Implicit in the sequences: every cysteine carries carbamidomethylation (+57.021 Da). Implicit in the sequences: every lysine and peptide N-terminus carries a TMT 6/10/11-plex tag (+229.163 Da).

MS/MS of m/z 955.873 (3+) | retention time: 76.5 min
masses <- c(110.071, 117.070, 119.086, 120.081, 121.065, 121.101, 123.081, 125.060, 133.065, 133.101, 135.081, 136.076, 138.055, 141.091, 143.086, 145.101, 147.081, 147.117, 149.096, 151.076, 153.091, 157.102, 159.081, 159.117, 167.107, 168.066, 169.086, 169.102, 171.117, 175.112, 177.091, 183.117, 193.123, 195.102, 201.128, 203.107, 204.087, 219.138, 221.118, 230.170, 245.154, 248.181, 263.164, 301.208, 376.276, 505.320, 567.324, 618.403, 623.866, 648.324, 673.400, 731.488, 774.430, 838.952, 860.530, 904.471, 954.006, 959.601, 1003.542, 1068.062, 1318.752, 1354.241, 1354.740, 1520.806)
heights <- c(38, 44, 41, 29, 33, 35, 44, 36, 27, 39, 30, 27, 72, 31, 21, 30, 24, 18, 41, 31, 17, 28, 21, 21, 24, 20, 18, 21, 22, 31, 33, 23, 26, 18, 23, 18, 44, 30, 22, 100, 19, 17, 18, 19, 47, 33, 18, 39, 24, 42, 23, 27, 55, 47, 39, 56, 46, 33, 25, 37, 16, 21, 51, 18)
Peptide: ATMDAGKLVSDEMVVELIEK [99%]
Modified residues: only the fixed ones
Calculated mass: 2864.5848 Da
Share of listed intensity explained: 37%
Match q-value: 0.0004
From protein: Adenylate kinase 2, mitochondrial (Ak2, Q9WTP6)
Taxon: Mus musculus
Neutral mass: 2864.597 Da
Order not shown by the fragments: T2-D4, A5-K7, S10-D11
Marked peaks: 376.276 y_1, 505.320 y_2, 618.403 y_3, 731.488 y_4, 860.530 y_5, 959.601 y_6, 1318.752 y_9, 1520.806 y_11, 301.208 b_1, 648.324 b_4, 567.324 b_7 2+, 623.866 b_8 2+, 673.400 b_9 2+, 774.430 b_11 2+, 838.952 b_12 2+, 904.471 b_13 2+, 954.006 b_14 2+, 1003.542 b_15 2+, 1068.062 b_16 2+, 230.170 cleaved tag

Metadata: This sample is of Mus musculus origin. This study builds a tissue-resolved N-glycoproteome and proteome atlas of adult male and female C57BL/6N mice across 19 tissues to find sex-linked glycosylation differences. For each tissue, digests from five male and five female mice plus a pooled reference were TMT11plex-labelled, then analysed as HILIC-enriched glycopeptide and unenriched peptide fractions. Sample details: strain: C57BL/6N; material: small intestine; extract: glycopeptide enriched (ZIC-HILIC); sex: 5 male and 5 female mice plus pooled reference in one TMT set. Proteolysis was carried out with trypsin. Run on Orbitrap Exploris 240, fragmented with HCD.